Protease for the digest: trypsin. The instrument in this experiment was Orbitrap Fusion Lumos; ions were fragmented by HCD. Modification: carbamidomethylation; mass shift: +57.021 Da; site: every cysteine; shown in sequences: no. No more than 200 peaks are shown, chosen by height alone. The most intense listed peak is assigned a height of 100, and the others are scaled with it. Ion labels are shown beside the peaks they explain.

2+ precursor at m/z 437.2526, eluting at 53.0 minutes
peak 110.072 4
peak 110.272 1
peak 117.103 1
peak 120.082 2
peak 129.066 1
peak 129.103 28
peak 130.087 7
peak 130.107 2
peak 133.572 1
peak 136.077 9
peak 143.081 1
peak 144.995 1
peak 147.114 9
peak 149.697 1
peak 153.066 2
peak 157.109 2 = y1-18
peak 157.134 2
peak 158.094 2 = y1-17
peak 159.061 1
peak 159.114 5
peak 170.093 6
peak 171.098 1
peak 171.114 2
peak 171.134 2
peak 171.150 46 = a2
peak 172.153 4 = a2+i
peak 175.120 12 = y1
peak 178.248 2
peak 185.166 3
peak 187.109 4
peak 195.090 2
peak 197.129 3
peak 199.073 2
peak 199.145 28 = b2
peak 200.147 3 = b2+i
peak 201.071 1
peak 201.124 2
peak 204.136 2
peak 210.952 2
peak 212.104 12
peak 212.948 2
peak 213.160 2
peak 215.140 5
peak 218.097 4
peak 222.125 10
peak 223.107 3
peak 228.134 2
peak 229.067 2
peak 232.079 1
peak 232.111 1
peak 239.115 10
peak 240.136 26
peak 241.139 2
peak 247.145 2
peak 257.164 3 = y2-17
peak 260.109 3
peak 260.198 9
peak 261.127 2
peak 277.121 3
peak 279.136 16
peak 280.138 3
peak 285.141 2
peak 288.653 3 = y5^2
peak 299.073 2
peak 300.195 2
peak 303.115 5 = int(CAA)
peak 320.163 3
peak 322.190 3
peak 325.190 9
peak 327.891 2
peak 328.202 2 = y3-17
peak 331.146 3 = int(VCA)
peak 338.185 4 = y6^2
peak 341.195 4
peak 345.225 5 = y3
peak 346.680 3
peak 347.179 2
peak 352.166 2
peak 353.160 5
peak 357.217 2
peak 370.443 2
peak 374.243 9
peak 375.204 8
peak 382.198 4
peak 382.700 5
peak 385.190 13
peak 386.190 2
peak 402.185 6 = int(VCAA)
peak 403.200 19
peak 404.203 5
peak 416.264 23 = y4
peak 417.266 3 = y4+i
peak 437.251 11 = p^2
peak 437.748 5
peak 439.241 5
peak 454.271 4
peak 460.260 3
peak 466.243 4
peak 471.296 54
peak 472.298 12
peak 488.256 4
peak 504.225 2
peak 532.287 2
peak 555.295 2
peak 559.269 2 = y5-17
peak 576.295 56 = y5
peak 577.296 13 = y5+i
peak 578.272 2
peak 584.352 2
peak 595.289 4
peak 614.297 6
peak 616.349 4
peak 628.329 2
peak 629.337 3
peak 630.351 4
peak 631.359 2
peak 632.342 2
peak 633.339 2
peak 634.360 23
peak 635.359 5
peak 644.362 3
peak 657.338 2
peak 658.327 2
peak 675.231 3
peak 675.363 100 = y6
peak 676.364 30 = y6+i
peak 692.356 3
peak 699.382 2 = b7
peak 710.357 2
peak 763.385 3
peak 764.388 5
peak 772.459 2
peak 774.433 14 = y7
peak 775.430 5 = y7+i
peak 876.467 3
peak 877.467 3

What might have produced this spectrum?
VVVCAAVR
Confidence: 99%

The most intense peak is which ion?
The ion observed at m/z 675.363 is y6. It represents the last 6 residues (VCAAVR), charge 1+.

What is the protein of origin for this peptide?
6-phosphogluconate dehydrogenase, decarboxylating (T25B9.9, Q17761), residues 409 to 416.

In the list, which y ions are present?
y1, y3, y4, y5, y6 and y7.